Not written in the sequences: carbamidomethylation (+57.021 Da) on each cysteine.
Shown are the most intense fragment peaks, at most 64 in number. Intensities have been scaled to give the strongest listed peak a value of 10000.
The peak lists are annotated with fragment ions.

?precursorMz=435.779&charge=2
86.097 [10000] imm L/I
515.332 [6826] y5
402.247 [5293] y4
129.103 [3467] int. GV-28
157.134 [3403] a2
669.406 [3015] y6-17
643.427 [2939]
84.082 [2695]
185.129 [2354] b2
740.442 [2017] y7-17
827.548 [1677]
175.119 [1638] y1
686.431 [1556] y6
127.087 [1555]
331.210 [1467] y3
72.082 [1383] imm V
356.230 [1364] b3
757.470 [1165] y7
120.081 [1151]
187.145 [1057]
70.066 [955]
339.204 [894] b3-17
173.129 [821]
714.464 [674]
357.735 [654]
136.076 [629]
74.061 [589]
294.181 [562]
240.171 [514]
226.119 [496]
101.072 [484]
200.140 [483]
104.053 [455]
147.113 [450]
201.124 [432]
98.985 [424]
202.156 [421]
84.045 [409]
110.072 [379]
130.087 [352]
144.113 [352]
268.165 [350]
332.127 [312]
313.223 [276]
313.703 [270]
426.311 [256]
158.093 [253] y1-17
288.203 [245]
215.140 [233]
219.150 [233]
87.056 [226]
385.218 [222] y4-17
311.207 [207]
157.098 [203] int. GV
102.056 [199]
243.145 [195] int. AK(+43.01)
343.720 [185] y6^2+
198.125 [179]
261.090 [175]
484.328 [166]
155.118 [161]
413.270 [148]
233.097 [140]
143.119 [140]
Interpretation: LAK(+43.01)LAGVR
Certainty: highly likely
Mods: carbamylation on K3 | Bond coverage: 6 of 7

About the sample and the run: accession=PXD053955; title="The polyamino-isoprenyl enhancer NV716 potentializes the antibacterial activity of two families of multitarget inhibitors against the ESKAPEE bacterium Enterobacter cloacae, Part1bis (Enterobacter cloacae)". Sample organism: Enterobacter cloacae. Sample conditions: strain: ATCC 23355; material: cell lysate; extract: streptavidin enrichment of click-labelled proteins. Enzyme used for proteolysis: trypsin. The instrument in this experiment was Q Exactive Plus. The peak lists were processed by MaxQuant, which moves fragments of known charge to their 1+ m/z.